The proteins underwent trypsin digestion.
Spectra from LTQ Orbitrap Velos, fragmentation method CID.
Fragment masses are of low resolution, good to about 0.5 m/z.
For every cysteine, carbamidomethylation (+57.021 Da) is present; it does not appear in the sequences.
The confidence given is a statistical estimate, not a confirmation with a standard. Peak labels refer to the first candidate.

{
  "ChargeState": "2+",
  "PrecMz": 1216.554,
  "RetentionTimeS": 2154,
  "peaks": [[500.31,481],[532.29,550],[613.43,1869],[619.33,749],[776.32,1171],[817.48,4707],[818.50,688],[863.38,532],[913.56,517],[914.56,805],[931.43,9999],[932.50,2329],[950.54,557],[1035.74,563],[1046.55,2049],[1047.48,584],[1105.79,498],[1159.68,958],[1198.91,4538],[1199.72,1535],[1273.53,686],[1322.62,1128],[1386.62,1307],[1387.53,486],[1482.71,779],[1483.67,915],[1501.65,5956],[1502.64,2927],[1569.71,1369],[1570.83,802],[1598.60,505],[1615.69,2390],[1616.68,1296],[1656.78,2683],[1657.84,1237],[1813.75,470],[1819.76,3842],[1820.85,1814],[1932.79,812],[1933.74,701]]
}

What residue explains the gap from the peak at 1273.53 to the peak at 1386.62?
Spacing 113.09 -> leucine or isoleucine (L/I), residue mass 113.08.

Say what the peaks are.
y5 at 532.29, y6 +S at 619.33, y8 +PT at 817.48, y9 +N at 931.43, y10 +D at 1046.55, y11 +L at 1159.68, y12 +Y at 1322.62, y13 +C at 1482.71, y14 +S at 1569.71, y15 +S at 1656.78, y16 +Y at 1819.76, y17 +I at 1932.79, y18²⁺ +H at 1035.74, b5 at 500.31, b6 +I at 613.43, b7 +Y at 776.32, b8 +S at 863.38, b9 +S at 950.54, b11 +CY at 1273.53, b12 +L at 1386.62, b13 +D at 1501.65, b14 +N at 1615.69, b16 +PT at 1813.75, y9-H2O at 913.56, b13-H2O at 1483.67, b14-NH3 at 1598.60, y8 13C at 818.50, y10 13C at 1047.48, b12 13C at 1387.53, b13 13C at 1502.64, y14 13C at 1570.83, b14 13C at 1616.68, y15 13C at 1657.84, y16 13C at 1820.85, y17 13C at 1933.74

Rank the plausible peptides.
FGTGHIYSSCYLDNPTSGVNSR
Match probability: 99%

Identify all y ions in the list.
y5, y6, y8, y9, y10, y11, y12, y13, y14, y15, y16, y17 and y18.

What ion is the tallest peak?
At m/z 931.43: y9, corresponding to the last 9 residues (NPTSGVNSR), charge 1+.

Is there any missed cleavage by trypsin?
No.